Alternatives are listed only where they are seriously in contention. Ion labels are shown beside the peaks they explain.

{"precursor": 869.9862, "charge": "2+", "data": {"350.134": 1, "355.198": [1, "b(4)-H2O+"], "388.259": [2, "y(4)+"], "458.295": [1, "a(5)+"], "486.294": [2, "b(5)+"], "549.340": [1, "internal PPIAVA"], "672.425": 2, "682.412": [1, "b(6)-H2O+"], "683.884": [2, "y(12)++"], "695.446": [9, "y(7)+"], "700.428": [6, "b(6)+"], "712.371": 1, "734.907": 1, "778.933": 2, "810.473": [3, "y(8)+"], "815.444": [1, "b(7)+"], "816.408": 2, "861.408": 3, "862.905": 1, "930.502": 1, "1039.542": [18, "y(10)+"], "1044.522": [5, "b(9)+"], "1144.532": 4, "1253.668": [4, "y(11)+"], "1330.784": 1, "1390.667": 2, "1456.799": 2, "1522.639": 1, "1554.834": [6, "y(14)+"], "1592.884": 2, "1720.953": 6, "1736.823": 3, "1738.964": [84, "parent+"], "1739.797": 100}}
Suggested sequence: IASTLK(hib)DNDPPIAVAK (fairly confident)
Mass error: +3.8 ppm | Share of listed intensity explained: 52% | Cleavages seen: 8 of 15 | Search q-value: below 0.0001 | Order taken from the database: I1-A2, S3-T4, P10-I12, A13-K16

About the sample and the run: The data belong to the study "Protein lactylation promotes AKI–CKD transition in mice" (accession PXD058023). The sample derives from Mus musculus. Sample conditions: material: kidney. Proteins were proteolysed with trypsin. Instrument for these spectra: timsTOF Pro. These are deconvoluted peaks, so an ion of higher charge, the precursor included, can appear at its 1+ m/z.